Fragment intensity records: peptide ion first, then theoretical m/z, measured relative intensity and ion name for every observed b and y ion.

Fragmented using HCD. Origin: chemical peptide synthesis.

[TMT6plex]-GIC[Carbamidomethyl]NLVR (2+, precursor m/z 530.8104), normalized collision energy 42
175.119=100 "y(1)"
274.187=7 "y(2)"
287.192=11 "b(1)"
387.271=5 "y(3)"
400.276=22 "b(2)"
501.314=3 "y(4)"
560.306=19 "b(3)"
661.345=4 "y(5)"
674.349=60 "b(4)"
774.429=2 "y(6)"
787.433=15 "b(5)"

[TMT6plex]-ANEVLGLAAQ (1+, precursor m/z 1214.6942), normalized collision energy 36
147.076=2 "y(1)"
218.114=2 "y(2)"
301.207=13 "b(1)"
415.250=16 "b(2)"
544.293=100 "b(3)"
643.361=56 "b(4)"
756.445=34 "b(5)"
813.467=61 "b(6)"
926.551=23 "b(7)"
997.588=12 "b(8)"
1068.625=3 "b(9)"

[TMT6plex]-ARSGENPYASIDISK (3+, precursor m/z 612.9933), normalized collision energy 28
147.113=22 "y(1)"
234.145=44 "y(2)"
347.229=22 "y(3)"
365.706=8 "b(5)²⁺"
422.727=12 "b(6)²⁺"
462.256=5 "y(4)"
471.254=5 "b(7)²⁺"
497.266=3 "y(9)²⁺"
552.785=12 "b(8)²⁺"
588.304=22 "b(9)²⁺"
631.820=28 "b(10)²⁺"
662.372=2 "y(6)"
688.362=8 "b(11)²⁺"
733.409=5 "y(7)"
745.875=100 "b(12)²⁺"
802.418=9 "b(13)²⁺"
844.447=3 "b(6)"
845.934=8 "b(14)²⁺"
993.525=3 "y(9)"

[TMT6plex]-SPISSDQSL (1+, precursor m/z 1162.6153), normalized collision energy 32
317.202=65 "b(1)"
347.193=2 "y(3)"
414.255=4 "b(2)"
462.219=1 "y(4)"
527.339=51 "b(3)"
614.371=35 "b(4)"
636.284=4 "y(6)"
701.403=17 "b(5)"
816.430=100 "b(6)"
846.420=31 "y(8)"
944.489=29 "b(7)"
1031.521=22 "b(8)"

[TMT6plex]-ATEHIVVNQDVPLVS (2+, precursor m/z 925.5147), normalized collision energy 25
205.118=3 "y(2)"
415.255=50 "y(4)"
490.292=3 "b(7)²⁺"
514.324=3 "y(5)"
531.298=1 "b(3)"
547.314=3 "b(8)²⁺"
611.343=7 "b(9)²⁺"
668.357=5 "b(4)"
668.857=64 "b(10)²⁺"
718.391=100 "b(11)²⁺"
766.917=12 "b(12)²⁺"
781.441=6 "b(5)"
823.459=25 "b(13)²⁺"
872.993=13 "b(14)²⁺"
880.509=7 "b(6)"
979.577=7 "b(7)"
1093.620=2 "b(8)"
1221.679=1 "b(9)"
1336.706=5 "b(10)"
1435.774=18 "b(11)"

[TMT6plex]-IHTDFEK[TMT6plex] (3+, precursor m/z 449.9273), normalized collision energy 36
240.660=61 "b(2)²⁺"
291.184=19 "b(3)²⁺"
343.254=100 "b(1)"
348.698=77 "b(4)²⁺"
376.276=89 "y(1)"
422.232=4 "b(5)²⁺"
480.313=59 "b(2)"
503.264=2 "y(6)²⁺"
505.318=82 "y(2)"
581.361=3 "b(3)"
652.387=56 "y(3)"
696.388=21 "b(4)"
767.414=24 "y(4)"
843.456=1 "b(5)"
868.461=5 "y(5)"

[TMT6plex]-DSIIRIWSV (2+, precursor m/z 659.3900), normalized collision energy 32
118.086=4 "y(1)"
205.118=37 "y(2)"
345.197=89 "b(1)"
391.198=22 "y(3)"
407.753=100 "b(5)²⁺"
432.229=26 "b(2)"
464.295=33 "b(6)²⁺"
545.313=70 "b(3)"
557.335=74 "b(7)²⁺"
600.851=74 "b(8)²⁺"
658.397=37 "b(4)"
660.383=85 "y(5)"
773.467=19 "y(6)"
886.551=15 "y(7)"
973.583=81 "y(8)"